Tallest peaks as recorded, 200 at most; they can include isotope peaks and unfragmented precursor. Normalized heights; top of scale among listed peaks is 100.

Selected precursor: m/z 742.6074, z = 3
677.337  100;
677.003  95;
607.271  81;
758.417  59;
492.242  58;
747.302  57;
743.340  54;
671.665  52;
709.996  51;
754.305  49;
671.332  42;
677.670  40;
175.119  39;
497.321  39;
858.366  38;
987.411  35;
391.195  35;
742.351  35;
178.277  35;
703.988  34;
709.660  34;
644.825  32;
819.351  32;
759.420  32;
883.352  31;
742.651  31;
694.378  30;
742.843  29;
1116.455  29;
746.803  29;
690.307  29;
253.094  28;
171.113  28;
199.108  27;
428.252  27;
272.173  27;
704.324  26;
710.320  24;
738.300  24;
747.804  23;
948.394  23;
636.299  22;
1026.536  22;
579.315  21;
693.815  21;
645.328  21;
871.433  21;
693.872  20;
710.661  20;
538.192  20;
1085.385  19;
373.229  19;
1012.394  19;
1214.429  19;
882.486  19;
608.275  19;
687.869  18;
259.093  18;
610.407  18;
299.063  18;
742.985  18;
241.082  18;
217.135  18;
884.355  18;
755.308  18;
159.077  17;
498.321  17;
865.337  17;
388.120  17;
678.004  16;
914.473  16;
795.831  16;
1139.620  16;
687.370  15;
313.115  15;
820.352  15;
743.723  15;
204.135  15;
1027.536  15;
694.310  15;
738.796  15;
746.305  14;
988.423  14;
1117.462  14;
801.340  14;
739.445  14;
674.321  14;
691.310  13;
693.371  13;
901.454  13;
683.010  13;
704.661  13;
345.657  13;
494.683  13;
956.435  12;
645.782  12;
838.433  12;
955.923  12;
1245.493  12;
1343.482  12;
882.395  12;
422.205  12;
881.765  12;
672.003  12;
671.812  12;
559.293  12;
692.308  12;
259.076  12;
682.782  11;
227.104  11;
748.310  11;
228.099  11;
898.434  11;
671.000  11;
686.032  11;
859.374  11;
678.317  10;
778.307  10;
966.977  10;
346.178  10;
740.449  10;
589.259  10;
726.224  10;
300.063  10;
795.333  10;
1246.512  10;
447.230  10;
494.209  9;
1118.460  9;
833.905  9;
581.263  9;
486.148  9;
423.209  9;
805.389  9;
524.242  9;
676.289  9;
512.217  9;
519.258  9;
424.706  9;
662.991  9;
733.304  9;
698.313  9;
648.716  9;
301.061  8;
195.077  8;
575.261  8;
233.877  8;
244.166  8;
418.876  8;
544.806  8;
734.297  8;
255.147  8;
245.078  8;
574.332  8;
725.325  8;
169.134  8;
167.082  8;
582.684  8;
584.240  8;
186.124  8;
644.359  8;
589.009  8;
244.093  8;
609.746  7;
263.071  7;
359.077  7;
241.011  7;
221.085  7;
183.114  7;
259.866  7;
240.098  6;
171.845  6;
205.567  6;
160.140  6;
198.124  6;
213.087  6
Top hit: KMLGEDS[Phospho]DEEEEM[Oxidation]DTSER (prob. 0.99)
Mods: phosphorylation on S7 and oxidation on M13 | Elemental formula: C82H133N22O44PS2 | Calculated monoisotopic mass: 2224.8025 Da | Mass error: -1.0 ppm | Matched intensity: 24% | Backbone bonds with an ion: 11 of 17 | Residues the ladder does not order: K1-L3, G4-E5, S7-E9, S16-E17
Peaks accounted for: 175.119 y1, 373.229 b3, 391.195 y3, 492.242 y4, 494.209 b9-H3PO4^2, 559.293 b5, 589.259 y5-H2O, 607.271 y5, 608.275 y5 iso1, 674.321 b6, 690.307 y6-CH4SO, 691.310 y6-CH4SO iso1, 692.308 y6-CH4SO iso2, 754.305 y6, 755.308 y6 iso1, 819.351 y7-CH4SO, 820.352 y7-CH4SO iso1, 858.366 b8-H3PO4, 859.374 b8-H3PO4 iso1, 865.337 y7-H2O, 883.352 y7, 884.355 y7 iso1, 948.394 y8-CH4SO, 987.411 b9-H3PO4, 988.423 b9-H3PO4 iso1, 1012.394 y8, 1085.385 b9, 1116.455 b10-H3PO4, 1117.462 b10-H3PO4 iso1, 1118.460 b10-H3PO4 iso2, 1214.429 b10, 1245.493 b11-H3PO4, 1246.512 b11-H3PO4 iso1, 1343.482 b11

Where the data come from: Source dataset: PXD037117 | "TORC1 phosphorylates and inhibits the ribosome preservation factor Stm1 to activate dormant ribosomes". The study's record names Saccharomyces cerevisiae and Homo sapiens. The sample: extract: phosphopeptides (Fe(III)-IMAC enrichment). What were the spectra measured on? Orbitrap Fusion Lumos.